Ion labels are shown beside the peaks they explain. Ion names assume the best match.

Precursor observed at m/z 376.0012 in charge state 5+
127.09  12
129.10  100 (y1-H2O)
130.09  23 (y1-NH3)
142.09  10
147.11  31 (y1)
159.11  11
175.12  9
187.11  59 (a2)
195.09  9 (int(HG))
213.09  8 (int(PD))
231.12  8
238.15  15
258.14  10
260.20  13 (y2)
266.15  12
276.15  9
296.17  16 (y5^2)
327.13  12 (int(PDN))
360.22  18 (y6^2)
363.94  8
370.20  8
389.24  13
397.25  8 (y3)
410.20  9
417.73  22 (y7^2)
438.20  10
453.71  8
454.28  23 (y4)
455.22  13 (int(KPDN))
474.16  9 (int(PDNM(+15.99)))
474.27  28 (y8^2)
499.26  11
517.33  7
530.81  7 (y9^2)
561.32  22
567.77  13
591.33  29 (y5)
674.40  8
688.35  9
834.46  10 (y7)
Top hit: DVKPDNM(+15.99)LLDKHGHLK (confidence 0.99)
Modified residues: oxidation on M7; Chemical formula: C81H134N24O25S; Explained intensity: 66%; Source protein: Rho-associated protein kinase 2 (ROCK2, O75116); Protein's organism: Homo sapiens; Order not fixed by the main ion series: D1-M7

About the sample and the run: Species sampled: Homo sapiens. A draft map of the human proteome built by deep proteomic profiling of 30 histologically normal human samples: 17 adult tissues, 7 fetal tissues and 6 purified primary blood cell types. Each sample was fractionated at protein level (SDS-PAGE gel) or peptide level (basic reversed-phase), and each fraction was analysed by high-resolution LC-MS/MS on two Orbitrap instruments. Sample details: clinical group: histologically normal; time: fetal; material: testis; extract: basic reversed-phase peptide fractionation; method: basic reversed-phase fractionation, LTQ Orbitrap Elite; fraction: 17. Proteins were cut into peptides with trypsin. Ions fragmented via HCD.